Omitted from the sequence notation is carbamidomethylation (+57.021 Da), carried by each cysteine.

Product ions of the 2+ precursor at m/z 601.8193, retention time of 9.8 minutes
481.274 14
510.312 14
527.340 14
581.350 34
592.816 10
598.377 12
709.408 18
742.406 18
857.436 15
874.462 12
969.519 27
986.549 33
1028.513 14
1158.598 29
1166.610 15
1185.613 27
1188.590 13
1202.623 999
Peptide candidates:
#1 (+27.99)-STPYQAPVRR | 0.35
Assigned peaks:
- y4-NH3, 510.312
- y4, 527.340
- y5-NH3, 581.350
- parent-H2O++, 592.816
- y5, 598.377
- y6-NH3, 709.408
- y8-NH3, 969.519
- y8, 986.549
- b9, 1028.513
- parent, 1202.623

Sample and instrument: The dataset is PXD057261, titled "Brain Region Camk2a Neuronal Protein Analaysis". Sample organism: Mus musculus. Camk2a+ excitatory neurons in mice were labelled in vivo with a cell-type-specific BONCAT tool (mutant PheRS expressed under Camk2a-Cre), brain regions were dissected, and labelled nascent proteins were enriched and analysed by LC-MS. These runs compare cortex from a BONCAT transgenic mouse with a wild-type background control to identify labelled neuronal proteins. Recorded for this sample: extract: BONCAT-labelled protein enrichment (DBCO beads). Proteolysis was carried out with trypsin. The mass spectrometer used for acquisition was timsTOF Pro.